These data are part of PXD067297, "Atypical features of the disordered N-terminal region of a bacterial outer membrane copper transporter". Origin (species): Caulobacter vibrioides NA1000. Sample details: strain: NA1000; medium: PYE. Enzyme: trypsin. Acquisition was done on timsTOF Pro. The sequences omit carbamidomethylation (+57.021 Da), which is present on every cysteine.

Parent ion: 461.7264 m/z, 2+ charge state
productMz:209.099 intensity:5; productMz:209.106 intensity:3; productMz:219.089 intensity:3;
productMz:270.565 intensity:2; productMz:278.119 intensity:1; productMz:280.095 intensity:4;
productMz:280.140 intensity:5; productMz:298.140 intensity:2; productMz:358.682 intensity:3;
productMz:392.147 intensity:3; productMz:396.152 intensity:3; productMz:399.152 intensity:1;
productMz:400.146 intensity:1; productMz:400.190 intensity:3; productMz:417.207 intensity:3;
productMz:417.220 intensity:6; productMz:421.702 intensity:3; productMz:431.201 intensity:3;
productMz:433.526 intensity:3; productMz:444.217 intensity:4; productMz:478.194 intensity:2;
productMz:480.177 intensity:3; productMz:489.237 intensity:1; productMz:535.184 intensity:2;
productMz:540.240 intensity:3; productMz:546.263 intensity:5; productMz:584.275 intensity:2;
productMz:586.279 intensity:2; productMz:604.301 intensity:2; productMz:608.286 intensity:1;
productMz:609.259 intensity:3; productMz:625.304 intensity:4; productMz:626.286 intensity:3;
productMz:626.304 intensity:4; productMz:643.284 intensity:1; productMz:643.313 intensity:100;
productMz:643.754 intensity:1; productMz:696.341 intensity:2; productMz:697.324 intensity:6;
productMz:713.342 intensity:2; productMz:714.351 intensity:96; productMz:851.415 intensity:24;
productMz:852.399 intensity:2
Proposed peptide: AHAPENQR (0.99)
Modified residues: none
Monoisotopic mass: 921.4417 Da
Error: -3.7 ppm
Intensity explained: 79%
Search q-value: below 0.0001
Source protein: Cytochrome cbb3 oxidase, cytochrome c subunit ccoO (ccoO, A0A0H3C6N3)
Position in protein: 240-247
Protein's organism: Caulobacter vibrioides
Measured neutral mass: 921.438 Da
Residues whose order the peaks leave open: N6-R8
Interpreted peaks: y3+ (417.220) | y4+ (546.263) | y5+ (643.313) | y6+ (714.351) | y7+ (851.415) | b2+ (209.106) | b3+ (280.140) | y3-NH3+ (400.190) | y5-H2O+ (625.304) | y5-NH3+ (626.286) | y6-H2O+ (696.341) | y6-NH3+ (697.324) | y7-H2O++ (417.207) | internal APE (298.140)